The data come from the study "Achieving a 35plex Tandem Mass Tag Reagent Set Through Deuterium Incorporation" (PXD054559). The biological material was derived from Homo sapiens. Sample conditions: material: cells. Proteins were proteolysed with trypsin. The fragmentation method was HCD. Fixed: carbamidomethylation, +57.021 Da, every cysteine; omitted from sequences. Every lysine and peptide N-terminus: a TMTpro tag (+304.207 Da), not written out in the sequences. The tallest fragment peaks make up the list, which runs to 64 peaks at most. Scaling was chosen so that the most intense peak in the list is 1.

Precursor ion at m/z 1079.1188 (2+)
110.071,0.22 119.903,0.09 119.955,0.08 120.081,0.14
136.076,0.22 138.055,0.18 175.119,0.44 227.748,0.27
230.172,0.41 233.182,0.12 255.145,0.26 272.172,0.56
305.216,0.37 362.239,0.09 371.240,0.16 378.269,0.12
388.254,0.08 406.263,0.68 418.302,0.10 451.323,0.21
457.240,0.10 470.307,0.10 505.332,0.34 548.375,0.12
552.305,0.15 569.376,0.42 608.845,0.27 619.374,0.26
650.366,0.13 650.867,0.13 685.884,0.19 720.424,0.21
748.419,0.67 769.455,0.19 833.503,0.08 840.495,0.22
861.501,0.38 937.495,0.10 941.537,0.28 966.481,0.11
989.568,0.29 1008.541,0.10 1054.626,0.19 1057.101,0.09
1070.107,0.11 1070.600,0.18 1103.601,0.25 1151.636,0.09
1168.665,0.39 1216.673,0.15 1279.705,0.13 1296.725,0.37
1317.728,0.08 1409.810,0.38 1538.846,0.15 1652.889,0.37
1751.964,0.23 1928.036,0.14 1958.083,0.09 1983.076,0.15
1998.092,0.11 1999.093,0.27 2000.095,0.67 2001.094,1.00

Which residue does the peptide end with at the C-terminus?
Residue: arginine (R).

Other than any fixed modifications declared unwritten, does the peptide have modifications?
None to report.

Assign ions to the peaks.
mz,ion
406.263,b1
748.419,b4
272.172,y2
175.119,y1
569.376,y5
1168.665,y11
861.501,b5
1409.810,y13
305.216,whole tag
1296.725,y12
1652.889,y15
505.332,b2
989.568,b6
941.537,y9
255.145,y2-NH3
619.374,b3
1103.601,b7
1751.964,y16
840.495,y8
720.424,a4
1054.626,y10
769.455,y7
1070.600,precursor-NH3 2+
371.240,y3
1216.673,b8
1538.846,y14
1279.705,y12-NH3
378.269,a1
1070.107,precursor-H2O 2+
457.240,internal QNLT
470.307,y4
1151.636,y11-NH3
833.503,a5
1317.728,b9

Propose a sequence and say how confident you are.
TVNELQNLTAAEVVVPR, probability 99%

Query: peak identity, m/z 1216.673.
The peak at m/z 1216.673 is assigned to b8, which represents the first 8 residues (TVNELQNL), charge 1+.

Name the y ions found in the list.
y1, y2, y3, y4, y5, y7, y8, y9, y10, y11, y12, y13, y14, y15 and y16.

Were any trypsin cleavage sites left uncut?
No missed sites.

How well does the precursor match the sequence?
Theoretical m/z 1079.1136; mass error +4.9 ppm.